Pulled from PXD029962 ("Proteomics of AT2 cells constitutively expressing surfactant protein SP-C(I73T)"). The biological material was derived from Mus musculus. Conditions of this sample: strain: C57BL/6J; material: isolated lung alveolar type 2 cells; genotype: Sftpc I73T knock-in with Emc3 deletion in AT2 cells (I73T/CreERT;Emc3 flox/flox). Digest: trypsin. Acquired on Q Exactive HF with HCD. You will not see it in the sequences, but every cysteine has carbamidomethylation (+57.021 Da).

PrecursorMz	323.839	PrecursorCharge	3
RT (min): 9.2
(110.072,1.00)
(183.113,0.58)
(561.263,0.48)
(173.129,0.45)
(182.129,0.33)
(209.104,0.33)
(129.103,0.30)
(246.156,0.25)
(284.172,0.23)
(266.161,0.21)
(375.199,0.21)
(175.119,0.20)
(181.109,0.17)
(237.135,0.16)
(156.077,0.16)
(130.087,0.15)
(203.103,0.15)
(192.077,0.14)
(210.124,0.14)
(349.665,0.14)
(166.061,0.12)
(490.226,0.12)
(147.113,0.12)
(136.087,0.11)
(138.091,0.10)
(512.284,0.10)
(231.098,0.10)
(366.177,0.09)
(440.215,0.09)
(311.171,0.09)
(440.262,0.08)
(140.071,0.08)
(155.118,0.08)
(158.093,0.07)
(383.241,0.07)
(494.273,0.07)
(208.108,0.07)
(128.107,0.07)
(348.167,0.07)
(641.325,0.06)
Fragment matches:
147.11: y1
284.17: y2
383.24: y3
512.28: y4
641.33: y5
129.10: y1-H2O
130.09: y1-NH3
266.16: y2-H2O
494.27: y4-H2O
210.12: b2-H2O
311.17: b3-H2O
440.22: b4-H2O
348.17: int(EVH-H2O)
366.18: int(EVH)
110.07: Imm-H
Proposed sequence: QVTEEVHK (99%)
Modified residues: none
Matched intensity: 37%
Cleavages seen: 5 of 7
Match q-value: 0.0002
Protein: Nucleoprotein TPR (Tpr, F6ZDS4)
Position in protein: 1055-1062
Organism: Mus musculus
Precursor neutral mass: 968.495 Da
Residues the ladder does not order: Q1-T3